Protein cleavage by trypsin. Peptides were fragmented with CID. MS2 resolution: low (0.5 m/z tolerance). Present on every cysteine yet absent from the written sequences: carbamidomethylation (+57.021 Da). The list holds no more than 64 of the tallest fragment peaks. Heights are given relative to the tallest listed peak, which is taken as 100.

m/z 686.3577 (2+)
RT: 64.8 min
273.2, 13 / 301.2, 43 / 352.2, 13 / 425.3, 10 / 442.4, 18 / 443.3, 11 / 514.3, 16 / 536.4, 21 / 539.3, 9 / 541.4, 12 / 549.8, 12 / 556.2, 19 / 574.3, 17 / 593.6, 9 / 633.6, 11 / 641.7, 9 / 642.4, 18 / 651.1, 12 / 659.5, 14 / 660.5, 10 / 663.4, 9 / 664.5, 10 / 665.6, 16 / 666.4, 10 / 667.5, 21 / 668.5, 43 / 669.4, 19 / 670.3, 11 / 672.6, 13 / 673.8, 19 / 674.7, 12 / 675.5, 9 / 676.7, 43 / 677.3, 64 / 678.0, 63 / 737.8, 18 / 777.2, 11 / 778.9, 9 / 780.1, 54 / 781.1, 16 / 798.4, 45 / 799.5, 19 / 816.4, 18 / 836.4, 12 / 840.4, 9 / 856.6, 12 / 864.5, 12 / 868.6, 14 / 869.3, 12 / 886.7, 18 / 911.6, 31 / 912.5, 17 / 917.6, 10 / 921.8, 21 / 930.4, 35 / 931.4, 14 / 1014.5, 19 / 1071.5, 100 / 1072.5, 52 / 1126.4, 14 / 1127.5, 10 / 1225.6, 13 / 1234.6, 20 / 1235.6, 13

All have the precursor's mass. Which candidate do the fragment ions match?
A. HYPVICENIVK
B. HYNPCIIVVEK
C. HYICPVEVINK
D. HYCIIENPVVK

Choice D (HYCIIENPVVK). The b and y ions that match come to 6 for A, 6 for B, 8 for C and 14 for D.

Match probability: 0.99
Ion assignments:
ion	m/z
y9	1071.5
p-H2O^2	677.3
y9 M+1	1072.5
y7	798.4
b2	301.2
b7	930.4
y8	911.6
y9^2	536.4
y10	1234.6
b4-H2O or y5	556.2
y7 M+1	799.5
y4	442.4
b6	816.4
b4	574.3
y8 M+1	912.5
b9	1126.4
b7 M+1	931.4
a2	273.2
b10	1225.6
y10 M+1	1235.6
b9 M+1	1127.5
y4-NH3	425.3
y5-NH3	539.3